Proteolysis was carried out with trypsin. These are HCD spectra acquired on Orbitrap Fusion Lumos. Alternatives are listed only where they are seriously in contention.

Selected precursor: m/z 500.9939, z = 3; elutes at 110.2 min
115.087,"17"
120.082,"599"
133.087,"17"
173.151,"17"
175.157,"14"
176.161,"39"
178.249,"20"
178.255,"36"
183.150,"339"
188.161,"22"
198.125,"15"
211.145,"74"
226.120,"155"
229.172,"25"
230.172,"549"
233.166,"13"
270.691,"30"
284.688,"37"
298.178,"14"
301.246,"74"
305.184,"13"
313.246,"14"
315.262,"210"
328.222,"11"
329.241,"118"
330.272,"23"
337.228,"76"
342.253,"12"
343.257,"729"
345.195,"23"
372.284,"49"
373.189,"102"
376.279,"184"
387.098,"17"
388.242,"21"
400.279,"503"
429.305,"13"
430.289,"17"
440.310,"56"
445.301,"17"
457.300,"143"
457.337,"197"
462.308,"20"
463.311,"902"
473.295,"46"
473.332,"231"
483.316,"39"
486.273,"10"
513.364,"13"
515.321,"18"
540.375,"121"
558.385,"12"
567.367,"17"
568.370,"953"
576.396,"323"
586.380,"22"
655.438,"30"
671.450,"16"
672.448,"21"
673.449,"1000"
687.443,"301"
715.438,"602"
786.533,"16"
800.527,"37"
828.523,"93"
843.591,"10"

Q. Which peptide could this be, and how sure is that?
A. [TMT6plex]-IPQFLPISK[TMT6plex]
Probability: 99%
Other possibilities: -

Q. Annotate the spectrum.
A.
mz,ion
120.082,imm. F
183.150,internal-LP-CO
198.125,internal-PQ-CO
211.145,internal-LP
226.120,internal-PQ
230.172,intact tag
298.178,internal-PIS
315.262,a1
328.222,y4-H2O²⁺
337.228,y4²⁺
343.257,b1
373.189,internal-PQF
376.279,y1
440.310,b2
445.301,y2-H2O
463.311,y2
486.273,internal-PQFL
540.375,a3
558.385,y3-H2O
568.370,b3
576.396,y3
655.438,y4-H2O
673.449,y4
687.443,a4
715.438,b4
786.533,y5
800.527,a5
828.523,b5

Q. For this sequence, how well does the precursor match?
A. The calculated m/z equals 500.9900; accordingly, the error equals +7.8 ppm.

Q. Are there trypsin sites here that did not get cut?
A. Zero.